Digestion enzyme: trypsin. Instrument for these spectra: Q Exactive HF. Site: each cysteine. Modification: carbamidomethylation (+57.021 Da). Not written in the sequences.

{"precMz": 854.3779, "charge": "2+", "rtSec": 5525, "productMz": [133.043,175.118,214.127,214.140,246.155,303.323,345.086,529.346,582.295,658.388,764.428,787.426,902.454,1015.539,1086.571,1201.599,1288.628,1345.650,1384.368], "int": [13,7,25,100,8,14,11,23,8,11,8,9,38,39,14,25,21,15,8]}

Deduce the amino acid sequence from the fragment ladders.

Precursor neutral mass is 1706.741 Da (m/z 854.3779, charge state 2+).

Beginning at water plus a proton (19.018), read the y ions from the C-terminus:
y1 175.118: +156.100 = R
y2 246.155: +71.037 = A
y? 529.346: +283.191 = residues not identified by this step
y? 658.388: +129.042 = E
y? 787.426: +129.038 = E
y? 902.454: +115.028 = D
y? 1015.539: +113.085 = L/I
y? 1086.571: +71.032 = A
y? 1201.599: +115.028 = D
y? 1288.628: +87.029 = S
y? 1345.650: +57.022 = G
Spacing between the final y ion and MH+: 362.10 = residues not identified by this step

So far the sequence reads {362.10}GSDALDEE{283.191}AR, with masses in place of the unread parts. Read L as L or I.

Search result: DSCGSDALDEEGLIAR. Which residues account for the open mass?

362.10 Da is DSC(cam), whose residues add up to 362.090.
283.191 Da is GLI, whose residues add up to 283.190.
Its calculated mass is 1706.742 Da, and the precursor gives 1706.741.

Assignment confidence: near certain
Peaks accounted for:
mz,ion
133.043,imm(C(cam))
175.118,y(1)
246.155,y(2)
345.086,b(3)-H2O
529.346,y(5)
658.388,y(6)
787.426,y(7)
902.454,y(8)
1015.539,y(9)
1086.571,y(10)
1201.599,y(11)
1288.628,y(12)
1345.650,y(13)